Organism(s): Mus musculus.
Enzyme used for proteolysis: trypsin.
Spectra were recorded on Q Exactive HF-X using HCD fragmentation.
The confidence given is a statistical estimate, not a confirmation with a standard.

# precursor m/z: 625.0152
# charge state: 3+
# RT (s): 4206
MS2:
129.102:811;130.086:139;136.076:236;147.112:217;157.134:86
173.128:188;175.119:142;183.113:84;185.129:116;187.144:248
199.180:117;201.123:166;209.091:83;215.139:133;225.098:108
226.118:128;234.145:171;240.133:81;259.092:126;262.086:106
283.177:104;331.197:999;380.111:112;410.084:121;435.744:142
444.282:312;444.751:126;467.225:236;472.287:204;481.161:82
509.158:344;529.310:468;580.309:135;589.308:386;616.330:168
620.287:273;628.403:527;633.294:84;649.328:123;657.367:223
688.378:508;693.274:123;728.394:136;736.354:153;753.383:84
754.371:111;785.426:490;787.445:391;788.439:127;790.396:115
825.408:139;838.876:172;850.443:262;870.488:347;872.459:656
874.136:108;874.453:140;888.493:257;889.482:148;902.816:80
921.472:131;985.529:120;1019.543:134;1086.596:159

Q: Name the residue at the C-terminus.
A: Arginine (R)

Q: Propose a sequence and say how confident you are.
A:
1. RIGFDVVTLSGAQGPLSR: 99%

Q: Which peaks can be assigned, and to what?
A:
175.119,y_1
435.744,b_8-H2O^2+
444.751,b_8^2+
472.287,y_4
529.310,y_5
589.308,b_5
657.367,y_6
688.378,b_6
785.426,y_8
787.445,b_7
870.488,b_8-H2O
872.459,y_9
888.493,b_8
1086.596,y_11
Looks chimeric with: HSLEISSALNM[Oxidation]FNIAPHGPDISK, 4+, precursor 624.32. Ions: y_1 147.112, b_2 225.098, y_2 234.145, b_4 467.225, b_5 580.309, y_6 616.330, y_7 753.383, b_7 754.371, b_8 825.408, y_8 850.443, y_9 921.472